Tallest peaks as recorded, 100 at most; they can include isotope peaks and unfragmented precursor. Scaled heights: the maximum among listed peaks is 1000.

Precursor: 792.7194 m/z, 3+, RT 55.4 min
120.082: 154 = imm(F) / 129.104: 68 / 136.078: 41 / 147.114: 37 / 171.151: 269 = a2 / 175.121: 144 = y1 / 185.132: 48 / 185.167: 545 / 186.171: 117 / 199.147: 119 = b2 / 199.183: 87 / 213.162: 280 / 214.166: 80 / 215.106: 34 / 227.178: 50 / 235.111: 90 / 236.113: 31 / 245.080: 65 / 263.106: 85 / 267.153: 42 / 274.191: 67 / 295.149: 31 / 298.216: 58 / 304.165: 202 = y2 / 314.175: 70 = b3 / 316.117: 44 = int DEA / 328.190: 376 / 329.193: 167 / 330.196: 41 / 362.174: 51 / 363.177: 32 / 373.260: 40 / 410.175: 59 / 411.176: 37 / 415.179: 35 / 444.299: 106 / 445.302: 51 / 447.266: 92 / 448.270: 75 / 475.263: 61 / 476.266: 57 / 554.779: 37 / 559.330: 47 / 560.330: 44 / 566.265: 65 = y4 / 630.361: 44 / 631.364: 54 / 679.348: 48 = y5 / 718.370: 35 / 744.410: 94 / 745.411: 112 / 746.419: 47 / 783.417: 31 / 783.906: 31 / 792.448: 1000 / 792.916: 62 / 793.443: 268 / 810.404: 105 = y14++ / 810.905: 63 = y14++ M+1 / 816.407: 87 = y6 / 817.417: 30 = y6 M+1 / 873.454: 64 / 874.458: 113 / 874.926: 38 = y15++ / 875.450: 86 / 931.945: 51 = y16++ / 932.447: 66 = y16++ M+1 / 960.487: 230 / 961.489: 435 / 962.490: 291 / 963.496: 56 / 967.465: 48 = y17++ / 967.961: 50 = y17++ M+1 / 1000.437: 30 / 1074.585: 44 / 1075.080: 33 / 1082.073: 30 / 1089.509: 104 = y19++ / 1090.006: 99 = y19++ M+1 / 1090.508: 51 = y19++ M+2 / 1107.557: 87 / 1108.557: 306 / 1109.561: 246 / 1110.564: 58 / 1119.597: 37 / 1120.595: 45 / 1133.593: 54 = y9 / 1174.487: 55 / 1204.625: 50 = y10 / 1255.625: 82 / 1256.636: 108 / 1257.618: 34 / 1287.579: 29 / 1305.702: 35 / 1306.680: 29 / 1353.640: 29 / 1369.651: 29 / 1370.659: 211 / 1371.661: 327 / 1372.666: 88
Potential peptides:
* VVDEANEGQETAGFIHIFDER: 99%
Modified residues: none; Chemical formula: C103H154N28O37; Share of listed intensity explained: 20%; Bonds covered: 13 of 20; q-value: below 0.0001; Precursor neutral mass: 2375.136 Da
Likely also present: IVDFFSENADAVVR, 2+, precursor 791.41. Ions: b2 213.162, y2 274.191, b3 328.190, y3 373.260, y4 444.299, b4 475.263, y5 559.330, y6 630.361, y7 744.410, y8 873.454, y9 960.487, y10 1107.557, y12 1369.651

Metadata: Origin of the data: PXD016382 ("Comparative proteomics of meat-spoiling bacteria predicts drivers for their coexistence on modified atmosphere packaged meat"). Conditions of this sample: material: bacterial cells; medium: meat simulation medium; time: exponential growth phase. The protein sample was treated with trypsin for digestion. Setup: Q Exactive HF-X, HCD.